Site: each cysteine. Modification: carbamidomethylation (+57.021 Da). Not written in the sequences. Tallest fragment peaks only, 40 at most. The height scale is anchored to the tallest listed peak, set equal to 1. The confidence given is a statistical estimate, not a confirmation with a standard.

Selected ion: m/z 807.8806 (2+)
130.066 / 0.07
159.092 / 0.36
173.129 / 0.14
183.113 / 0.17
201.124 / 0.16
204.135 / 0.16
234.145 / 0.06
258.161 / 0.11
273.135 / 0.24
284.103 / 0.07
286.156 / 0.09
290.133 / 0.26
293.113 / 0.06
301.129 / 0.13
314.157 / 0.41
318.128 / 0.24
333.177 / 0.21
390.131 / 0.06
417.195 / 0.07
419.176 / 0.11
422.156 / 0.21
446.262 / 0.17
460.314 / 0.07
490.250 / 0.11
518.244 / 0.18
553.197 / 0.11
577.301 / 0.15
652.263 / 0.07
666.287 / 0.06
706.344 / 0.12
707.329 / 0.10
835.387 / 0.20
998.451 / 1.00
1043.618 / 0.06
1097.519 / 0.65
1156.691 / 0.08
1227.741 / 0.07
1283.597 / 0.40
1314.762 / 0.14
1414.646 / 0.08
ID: VTMWVYEEMIEGK
How sure: almost certain
PTMs: none | Chemical formula: C73H111N15O22S2 | Calculated monoisotopic mass: 1613.7470 Da | Matched intensity: 83% | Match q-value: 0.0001 | Measured neutral mass: 1613.747 Da
Explained peaks: {"204.135": "y2", "333.177": "y3", "446.262": "y4", "577.301": "y5", "706.344": "y6", "835.387": "y7", "998.451": "y8", "1097.519": "y9", "1283.597": "y10", "1414.646": "y11", "201.124": "b2", "518.244": "b4", "183.113": "b2-H2O", "314.157": "b3-H2O", "173.129": "a2", "490.250": "a4", "258.161": "WV-CO internal", "286.156": "WV internal", "290.133": "MW-CO internal", "293.113": "YE internal", "318.128": "MW internal", "390.131": "EEM internal", "417.195": "MWV internal", "419.176": "TMW internal", "422.156": "YEE internal", "553.197": "YEEM internal", "159.092": "immonium W"}

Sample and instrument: Organisms in this study: Spodoptera frugiperda and Trichoplusia ni. Sample details: strain: High Five; material: cells; extract: tryptic peptides, high pH reversed-phase prefractionated; method: MaxQuant Andromeda peak list, HCD FTMS. The digesting enzyme was trypsin. Fragment m/z values are singly charged equivalents where a charge could be assigned, and as recorded otherwise.